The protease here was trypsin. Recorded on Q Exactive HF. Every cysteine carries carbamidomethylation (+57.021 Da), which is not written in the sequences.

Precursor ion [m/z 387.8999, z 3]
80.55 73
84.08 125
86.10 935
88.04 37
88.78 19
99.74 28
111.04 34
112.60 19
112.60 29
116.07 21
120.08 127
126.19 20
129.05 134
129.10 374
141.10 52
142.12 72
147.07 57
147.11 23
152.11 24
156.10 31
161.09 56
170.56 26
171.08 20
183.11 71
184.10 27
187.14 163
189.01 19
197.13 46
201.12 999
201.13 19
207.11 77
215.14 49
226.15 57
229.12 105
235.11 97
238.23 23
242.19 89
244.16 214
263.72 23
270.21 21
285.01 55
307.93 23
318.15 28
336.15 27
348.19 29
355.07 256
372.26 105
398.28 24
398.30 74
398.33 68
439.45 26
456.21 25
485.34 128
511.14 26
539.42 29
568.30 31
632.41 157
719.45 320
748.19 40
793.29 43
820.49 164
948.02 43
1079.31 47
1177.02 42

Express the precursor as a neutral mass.
First m/z − 1.00728, then × 3: 1160.678 Da.

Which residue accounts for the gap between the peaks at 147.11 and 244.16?
Observed 97.05, residue mass 97.05, matched to proline (P).

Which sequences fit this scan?
DLLTSFLKPK, 0.99

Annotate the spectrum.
{"immonium K-NH3": 84.08, "immonium L/I": 86.10, "a(1)": 88.04, "immonium F": 120.08, "y(1)-H2O": 129.10, "y(1)": 147.11, "int. LT-CO": 187.14, "int. LT-H2O": 197.13, "a(2)": 201.12, "int. SF-CO": 207.11, "int. LT": 215.14, "y(2)-H2O": 226.15, "b(2)": 229.12, "int. SF": 235.11, "int. LK": 242.19, "y(2)": 244.16, "int. TSF-H2O": 318.15, "int. TSF": 336.15, "int. SFL": 348.19, "y(3)": 372.26, "y(4)": 485.34, "y(5)": 632.41, "y(6)": 719.45, "y(7)": 820.49}

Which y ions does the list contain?
y1, y2, y3, y4, y5, y6 and y7.